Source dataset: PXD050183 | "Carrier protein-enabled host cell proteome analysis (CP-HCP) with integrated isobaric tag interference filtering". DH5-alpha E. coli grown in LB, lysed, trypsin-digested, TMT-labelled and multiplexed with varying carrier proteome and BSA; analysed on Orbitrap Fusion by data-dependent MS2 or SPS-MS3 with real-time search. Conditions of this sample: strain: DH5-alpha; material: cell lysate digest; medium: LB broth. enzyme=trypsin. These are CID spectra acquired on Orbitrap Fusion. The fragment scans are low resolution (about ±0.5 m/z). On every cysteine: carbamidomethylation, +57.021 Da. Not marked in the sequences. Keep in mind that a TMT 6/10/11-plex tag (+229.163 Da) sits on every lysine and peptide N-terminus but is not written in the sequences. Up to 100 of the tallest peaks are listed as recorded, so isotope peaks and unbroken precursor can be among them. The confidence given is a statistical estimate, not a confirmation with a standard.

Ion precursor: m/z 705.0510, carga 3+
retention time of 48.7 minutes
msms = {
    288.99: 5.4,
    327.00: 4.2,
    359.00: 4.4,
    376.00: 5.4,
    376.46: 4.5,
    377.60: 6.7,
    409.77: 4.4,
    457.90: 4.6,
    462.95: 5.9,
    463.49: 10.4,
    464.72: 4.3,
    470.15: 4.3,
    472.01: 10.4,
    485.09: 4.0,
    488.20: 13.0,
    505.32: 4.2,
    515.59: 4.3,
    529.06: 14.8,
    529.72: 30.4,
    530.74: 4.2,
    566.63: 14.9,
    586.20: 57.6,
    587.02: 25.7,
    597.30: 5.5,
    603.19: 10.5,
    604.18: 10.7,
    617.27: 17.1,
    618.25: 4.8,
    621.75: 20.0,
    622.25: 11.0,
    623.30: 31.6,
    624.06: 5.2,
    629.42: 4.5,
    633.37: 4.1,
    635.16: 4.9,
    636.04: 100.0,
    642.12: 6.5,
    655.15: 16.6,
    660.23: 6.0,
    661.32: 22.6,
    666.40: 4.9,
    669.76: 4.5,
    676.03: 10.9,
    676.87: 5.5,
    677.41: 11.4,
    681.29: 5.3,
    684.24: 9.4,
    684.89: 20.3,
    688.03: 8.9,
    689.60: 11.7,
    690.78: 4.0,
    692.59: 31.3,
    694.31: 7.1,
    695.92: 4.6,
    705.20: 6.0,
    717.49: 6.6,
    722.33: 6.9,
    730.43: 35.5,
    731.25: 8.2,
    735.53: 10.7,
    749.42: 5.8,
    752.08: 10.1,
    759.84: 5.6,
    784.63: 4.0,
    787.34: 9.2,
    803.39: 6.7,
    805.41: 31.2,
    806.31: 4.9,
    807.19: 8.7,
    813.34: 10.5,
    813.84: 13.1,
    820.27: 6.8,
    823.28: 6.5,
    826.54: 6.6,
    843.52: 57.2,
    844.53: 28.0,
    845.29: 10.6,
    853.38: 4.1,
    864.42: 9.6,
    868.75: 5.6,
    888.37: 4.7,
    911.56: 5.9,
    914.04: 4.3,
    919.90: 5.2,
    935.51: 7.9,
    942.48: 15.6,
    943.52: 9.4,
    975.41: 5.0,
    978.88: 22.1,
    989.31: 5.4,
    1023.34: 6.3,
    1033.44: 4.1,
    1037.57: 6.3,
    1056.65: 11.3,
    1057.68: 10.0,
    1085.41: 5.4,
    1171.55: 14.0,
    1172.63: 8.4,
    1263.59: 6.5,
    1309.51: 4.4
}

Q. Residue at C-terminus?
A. Arginine, written R.

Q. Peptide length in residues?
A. Length: 16 residues.

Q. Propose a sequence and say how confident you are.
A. MQNTTHDNVILELTVR
Assignment confidence: 99%

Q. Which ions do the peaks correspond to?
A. 472.01 (y8²⁺ or b6²⁺), 488.20 (y4), 529.06 (y9²⁺), 529.72 (b7²⁺), 586.20 (b8²⁺ or y10²⁺), 603.19 (b3), 617.27 (y5), 618.25 (y5+i), 636.04 (b9²⁺), 655.15 (y11²⁺), 692.59 (b10²⁺), 730.43 (y6), 731.25 (y6+i), 787.34 (b5-H2O), 805.41 (b5), 806.31 (b5+i), 813.84 (b12²⁺), 843.52 (y7), 844.53 (y7+i), 942.48 (b6 or y8), 1056.65 (y9), 1171.55 (b8), 1172.63 (b8+i)